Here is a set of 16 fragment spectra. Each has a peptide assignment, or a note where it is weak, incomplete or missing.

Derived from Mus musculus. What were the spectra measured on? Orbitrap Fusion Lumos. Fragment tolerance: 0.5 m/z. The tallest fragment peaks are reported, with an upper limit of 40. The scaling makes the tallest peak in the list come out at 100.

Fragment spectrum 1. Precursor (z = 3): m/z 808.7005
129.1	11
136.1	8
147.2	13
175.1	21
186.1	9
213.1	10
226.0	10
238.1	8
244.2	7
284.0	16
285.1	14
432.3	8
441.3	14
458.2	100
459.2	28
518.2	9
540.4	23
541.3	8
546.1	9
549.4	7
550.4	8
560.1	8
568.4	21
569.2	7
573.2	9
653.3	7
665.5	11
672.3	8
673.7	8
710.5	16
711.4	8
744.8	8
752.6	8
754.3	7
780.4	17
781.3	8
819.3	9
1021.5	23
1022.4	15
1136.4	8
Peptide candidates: unidentified

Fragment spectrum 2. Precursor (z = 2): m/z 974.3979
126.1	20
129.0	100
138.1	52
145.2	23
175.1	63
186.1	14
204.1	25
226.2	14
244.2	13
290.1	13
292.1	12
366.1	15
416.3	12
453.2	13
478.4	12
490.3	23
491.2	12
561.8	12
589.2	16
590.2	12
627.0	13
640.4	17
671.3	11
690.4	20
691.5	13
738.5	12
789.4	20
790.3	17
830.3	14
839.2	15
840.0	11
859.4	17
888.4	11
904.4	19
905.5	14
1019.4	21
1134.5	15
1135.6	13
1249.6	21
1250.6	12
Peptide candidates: none found

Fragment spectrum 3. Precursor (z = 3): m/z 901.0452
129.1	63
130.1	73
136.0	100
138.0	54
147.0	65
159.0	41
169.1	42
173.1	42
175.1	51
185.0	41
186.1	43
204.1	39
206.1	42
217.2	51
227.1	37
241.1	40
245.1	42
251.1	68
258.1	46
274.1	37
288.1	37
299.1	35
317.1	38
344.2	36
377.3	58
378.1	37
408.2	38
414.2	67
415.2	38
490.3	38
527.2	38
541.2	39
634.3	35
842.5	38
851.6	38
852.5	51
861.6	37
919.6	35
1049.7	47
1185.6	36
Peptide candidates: no peptide assigned

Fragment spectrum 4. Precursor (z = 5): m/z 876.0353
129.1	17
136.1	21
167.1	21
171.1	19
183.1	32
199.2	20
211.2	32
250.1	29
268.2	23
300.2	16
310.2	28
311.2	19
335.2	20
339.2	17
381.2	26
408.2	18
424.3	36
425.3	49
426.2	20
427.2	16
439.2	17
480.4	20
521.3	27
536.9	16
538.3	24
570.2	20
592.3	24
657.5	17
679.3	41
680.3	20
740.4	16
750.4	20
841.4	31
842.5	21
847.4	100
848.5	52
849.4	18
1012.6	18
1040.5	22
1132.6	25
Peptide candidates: no reliable match

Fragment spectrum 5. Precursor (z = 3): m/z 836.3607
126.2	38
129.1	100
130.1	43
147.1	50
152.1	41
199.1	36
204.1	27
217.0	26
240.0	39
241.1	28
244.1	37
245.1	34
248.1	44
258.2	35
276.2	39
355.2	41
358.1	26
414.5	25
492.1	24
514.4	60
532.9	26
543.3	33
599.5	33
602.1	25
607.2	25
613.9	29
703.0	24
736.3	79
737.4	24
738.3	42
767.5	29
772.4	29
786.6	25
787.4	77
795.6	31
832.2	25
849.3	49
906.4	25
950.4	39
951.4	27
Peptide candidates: not identified

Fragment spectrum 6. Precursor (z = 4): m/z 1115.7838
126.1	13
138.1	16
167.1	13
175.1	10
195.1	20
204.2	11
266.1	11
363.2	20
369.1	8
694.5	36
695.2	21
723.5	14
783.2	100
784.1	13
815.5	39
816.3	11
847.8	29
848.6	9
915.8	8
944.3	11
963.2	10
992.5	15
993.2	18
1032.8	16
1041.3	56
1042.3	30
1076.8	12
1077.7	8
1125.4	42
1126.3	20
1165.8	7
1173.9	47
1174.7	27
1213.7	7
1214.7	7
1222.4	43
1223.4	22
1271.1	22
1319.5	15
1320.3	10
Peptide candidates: not identified

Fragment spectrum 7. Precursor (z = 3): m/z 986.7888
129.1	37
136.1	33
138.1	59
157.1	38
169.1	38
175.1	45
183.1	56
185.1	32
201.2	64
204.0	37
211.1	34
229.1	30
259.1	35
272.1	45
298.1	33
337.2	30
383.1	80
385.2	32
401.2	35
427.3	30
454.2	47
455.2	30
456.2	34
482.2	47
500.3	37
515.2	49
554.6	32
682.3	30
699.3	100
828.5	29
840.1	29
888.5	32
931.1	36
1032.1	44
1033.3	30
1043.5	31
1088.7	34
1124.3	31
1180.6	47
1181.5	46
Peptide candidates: not identified

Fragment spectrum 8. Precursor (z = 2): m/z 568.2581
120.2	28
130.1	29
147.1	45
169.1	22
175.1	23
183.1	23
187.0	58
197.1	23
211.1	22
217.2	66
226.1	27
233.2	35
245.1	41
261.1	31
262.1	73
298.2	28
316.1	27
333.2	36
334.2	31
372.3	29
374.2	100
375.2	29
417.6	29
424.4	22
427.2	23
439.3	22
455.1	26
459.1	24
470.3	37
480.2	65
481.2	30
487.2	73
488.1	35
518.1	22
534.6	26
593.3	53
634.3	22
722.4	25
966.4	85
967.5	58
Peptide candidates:
1. VS[Phospho]FELFADK, 0.99
From protein: Peptidyl-prolyl cis-trans isomerase A (Ppia, P17742) | Organism: Mus musculus | Order taken from the database: V1-F3
Annotated peaks: 262.1: y2+, 480.2: y4+, 593.3: y5+, 147.1: y1+, 245.1: y2-NH3+, 333.2: y3+, 130.1: y1-NH3+, 120.2: imm(F), 316.1: b3-H3PO4+ or y3-NH3+, 722.4: y6+, 169.1: b2-H3PO4+

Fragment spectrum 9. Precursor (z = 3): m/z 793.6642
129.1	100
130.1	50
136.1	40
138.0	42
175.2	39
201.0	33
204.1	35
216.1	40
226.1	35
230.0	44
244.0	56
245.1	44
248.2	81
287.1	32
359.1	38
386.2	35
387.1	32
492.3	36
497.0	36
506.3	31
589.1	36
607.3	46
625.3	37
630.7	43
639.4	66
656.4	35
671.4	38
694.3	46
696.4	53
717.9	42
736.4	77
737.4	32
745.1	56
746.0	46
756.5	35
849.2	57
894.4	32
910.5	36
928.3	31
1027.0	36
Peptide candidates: no reliable match

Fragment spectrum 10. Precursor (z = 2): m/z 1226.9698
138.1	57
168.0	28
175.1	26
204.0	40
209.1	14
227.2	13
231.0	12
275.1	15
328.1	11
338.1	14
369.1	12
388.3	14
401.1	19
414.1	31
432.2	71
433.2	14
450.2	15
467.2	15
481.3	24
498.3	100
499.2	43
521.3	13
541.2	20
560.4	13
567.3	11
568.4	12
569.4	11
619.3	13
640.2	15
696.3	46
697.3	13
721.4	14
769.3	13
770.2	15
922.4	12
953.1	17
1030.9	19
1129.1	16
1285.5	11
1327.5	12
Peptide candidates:
1. FFHHAEEEEEEEDES[Phospho]PPER at M+1, 0.99
From protein: Inositol hexakisphosphate and diphosphoinositol-pentakisphosphate kinase 2 (Ppip5k2, Q6ZQB6) | Organism: Mus musculus | Order taken from the database: F1-H3, H4-E6, E11-S15, P17-E18
Annotated peaks: 498.3: y4+, 432.2: b3+, 696.3: y6-H3PO4+, 499.2: y4+ iso1, 414.1: b3-H2O+, 175.1: y1+, 481.3: y4-NH3+, 541.2: a4+, 401.1: y3+, 433.2: b3+ iso1, 697.3: y6-H3PO4+ iso1, 769.3: b6+, 1327.5: y11-H3PO4+, 567.3: y5-H3PO4+, 1285.5: b10+

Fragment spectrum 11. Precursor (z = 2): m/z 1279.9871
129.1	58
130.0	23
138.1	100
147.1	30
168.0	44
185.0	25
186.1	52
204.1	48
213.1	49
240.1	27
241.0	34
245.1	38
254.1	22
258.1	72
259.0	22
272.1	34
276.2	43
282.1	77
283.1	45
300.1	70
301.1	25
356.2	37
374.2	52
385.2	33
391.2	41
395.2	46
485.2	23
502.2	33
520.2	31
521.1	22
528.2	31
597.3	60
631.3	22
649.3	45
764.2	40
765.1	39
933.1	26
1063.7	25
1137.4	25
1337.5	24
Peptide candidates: unassigned

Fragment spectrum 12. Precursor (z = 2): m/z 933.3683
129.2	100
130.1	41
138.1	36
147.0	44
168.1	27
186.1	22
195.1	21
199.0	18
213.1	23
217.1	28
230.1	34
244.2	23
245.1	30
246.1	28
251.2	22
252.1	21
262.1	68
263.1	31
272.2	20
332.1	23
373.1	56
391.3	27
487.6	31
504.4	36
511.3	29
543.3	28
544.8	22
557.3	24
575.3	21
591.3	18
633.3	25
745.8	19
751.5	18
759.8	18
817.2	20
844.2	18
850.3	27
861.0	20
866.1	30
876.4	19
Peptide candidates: no peptide assigned

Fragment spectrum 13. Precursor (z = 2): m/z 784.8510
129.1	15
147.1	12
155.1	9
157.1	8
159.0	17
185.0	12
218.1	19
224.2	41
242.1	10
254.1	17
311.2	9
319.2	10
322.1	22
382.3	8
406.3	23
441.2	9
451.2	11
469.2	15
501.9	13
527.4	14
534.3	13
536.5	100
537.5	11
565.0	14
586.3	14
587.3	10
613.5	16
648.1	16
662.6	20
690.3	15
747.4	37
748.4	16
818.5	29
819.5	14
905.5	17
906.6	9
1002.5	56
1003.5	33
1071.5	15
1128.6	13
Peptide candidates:
1. TGSPGS[Phospho]PSAGGVQSTAK, 0.85
2. TGS[Phospho]PGSPSAGGVQSTAK, 0.10
From protein: Cytoplasmic dynein 1 light intermediate chain 2 (Dync1li2, Q6PDL0) | Organism: Mus musculus | Order taken from the database: T1-G2, P4-S6, G11-V12, T15-A16
Annotated peaks, taking the likeliest candidate: 536.5: y12-H3PO4++, 1002.5: y11+, 747.4: y8+, 1003.5: y11+ iso1, 818.5: y9+, 406.3: y4+, 662.6: y14++, 218.1: y2+ or a3+, 159.0: b2+, 905.5: y10+, 748.4: y8+ iso1, 469.2: b6-H3PO4+, 129.1: y1-H2O+, 690.3: y7+, 1071.5: y12-H3PO4+, 819.5: y9+ iso1, 565.0: y13-H3PO4++, 534.3: y5+, 501.9: y11++, 1128.6: y13-H3PO4+, 147.1: y1+, 319.2: y3+, 906.6: y10+ iso1, 382.3: b5-H2O+

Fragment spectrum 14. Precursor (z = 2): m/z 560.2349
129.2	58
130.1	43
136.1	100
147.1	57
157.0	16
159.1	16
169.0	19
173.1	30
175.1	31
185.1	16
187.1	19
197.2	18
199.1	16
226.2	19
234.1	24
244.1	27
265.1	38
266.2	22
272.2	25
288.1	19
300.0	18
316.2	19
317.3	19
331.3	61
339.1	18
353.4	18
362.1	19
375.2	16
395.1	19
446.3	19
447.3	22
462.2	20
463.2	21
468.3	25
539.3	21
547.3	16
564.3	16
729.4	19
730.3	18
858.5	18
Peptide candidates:
1. YES[Phospho]LTDPSK, 0.98
Order taken from the database: Y1-L4
Annotated peaks: 331.3: y3+, 129.2: y1-H2O+, 147.1: y1+, 265.1: a2+, 234.1: y2+, 729.4: y7-H3PO4+, 362.1: b3-H3PO4+, 446.3: y4+, 858.5: y8-H3PO4+, 547.3: y5+

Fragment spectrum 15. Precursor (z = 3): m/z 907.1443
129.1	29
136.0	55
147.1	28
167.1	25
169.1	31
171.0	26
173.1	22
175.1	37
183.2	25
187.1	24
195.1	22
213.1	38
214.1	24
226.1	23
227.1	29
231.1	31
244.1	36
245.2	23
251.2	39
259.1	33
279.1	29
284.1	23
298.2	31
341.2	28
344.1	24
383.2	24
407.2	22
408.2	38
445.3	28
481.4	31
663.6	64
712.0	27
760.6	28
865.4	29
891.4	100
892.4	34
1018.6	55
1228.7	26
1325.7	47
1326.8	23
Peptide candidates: unassigned

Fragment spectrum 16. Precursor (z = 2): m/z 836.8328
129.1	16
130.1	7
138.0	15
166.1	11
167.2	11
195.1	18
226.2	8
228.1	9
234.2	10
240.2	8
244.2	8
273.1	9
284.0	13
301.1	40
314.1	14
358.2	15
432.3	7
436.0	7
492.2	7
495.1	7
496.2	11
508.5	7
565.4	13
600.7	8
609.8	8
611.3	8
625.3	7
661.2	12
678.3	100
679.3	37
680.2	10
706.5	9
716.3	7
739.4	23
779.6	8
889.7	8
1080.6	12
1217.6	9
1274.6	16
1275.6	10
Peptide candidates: unknown